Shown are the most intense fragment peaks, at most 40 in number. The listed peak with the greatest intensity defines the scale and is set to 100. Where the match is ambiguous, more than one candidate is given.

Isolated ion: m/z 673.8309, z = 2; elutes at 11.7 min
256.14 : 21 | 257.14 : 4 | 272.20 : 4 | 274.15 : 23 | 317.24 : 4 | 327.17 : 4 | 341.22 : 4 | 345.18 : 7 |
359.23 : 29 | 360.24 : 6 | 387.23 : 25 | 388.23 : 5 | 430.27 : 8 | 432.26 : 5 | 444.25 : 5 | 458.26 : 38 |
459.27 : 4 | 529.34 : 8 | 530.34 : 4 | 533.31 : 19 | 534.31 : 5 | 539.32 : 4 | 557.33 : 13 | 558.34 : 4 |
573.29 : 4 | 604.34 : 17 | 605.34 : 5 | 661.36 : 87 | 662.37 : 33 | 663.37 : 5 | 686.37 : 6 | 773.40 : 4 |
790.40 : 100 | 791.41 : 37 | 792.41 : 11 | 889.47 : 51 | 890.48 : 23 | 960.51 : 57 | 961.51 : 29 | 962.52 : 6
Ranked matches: {"DRWGGLQFDPR": 0.95}
Modifications: none
Formula: C60H87N19O17
Calculated monoisotopic mass: 1345.6527 Da
Precursor error: -4.1 ppm
Matched intensity: 38%
Cleavages seen: 4 of 10
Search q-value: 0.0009
Source protein: Proteasome activator BLM10 (BLM10, P43583)
Location: 948-958
Residues whose order the peaks leave open: D1-W3, G4-L6, D9-R11
Marked peaks: 387.23 is y3; 534.31 is y4; 662.37 is y5; 889.47 is y8; 458.26 is b3; 960.51 is b8; 430.27 is a3; 459.27 is b3 13C; 663.37 is y5 13C; 890.48 is y8 13C; 961.51 is b8 13C

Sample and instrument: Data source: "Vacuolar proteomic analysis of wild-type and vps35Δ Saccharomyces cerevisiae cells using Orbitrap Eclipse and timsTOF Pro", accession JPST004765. Species sampled: Saccharomyces cerevisiae. Sample details: strain: BY4741; material: isolated vacuoles; genotype: vps35 deletion; time: stationary phase. Digested with trypsin. Low-resolution MS/MS; allow 0.5 m/z on fragment masses.